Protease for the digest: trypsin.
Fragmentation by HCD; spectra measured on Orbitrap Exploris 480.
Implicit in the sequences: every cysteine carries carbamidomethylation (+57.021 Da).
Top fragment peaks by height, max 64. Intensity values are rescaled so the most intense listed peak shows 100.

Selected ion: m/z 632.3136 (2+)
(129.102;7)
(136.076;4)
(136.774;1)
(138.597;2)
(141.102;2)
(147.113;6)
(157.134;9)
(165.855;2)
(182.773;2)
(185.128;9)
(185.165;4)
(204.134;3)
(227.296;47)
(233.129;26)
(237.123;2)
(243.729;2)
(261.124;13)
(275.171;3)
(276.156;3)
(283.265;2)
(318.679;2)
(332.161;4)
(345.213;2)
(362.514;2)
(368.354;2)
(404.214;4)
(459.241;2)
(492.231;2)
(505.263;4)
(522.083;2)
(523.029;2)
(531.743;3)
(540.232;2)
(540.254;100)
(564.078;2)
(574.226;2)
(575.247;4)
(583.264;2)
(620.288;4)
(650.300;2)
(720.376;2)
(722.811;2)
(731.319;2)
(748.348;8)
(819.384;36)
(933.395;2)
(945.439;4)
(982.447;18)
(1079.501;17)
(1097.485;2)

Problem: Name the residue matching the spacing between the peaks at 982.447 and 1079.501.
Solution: Spacing 97.054 -> proline (P), residue mass 97.053.

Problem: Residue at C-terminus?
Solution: K, that is, lysine.

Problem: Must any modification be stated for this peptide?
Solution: None.

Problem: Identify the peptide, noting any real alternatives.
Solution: LAPYAQDTQEK
Estimated probability: 0.99

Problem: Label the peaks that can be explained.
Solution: 147.113 y(1); 276.156 y(2); 404.214 y(3); 505.263 y(4); 620.288 y(5); 748.348 y(6); 819.384 y(7); 982.447 y(8); 1079.501 y(9); 540.254 y(9)++; 185.128 b(2); 129.102 y(1)-H2O; 731.319 y(6)-NH3; 531.743 y(9)-NH3++; 157.134 a(2); 233.129 int. PY-CO; 261.124 int. PY; 332.161 int. APY; 575.247 int. PYAQD; 136.076 imm. Y

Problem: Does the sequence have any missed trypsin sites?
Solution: The peptide contains none.

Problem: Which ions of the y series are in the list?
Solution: y1, y2, y3, y4, y5, y6, y7, y8 and y9.

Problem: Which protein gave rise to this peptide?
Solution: Apolipoprotein A-IV (APOA4, P06727), residues 223 to 233.

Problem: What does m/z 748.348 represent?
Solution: m/z 748.348 corresponds to y(6), i.e. the last 6 residues (QDTQEK), charge 1+.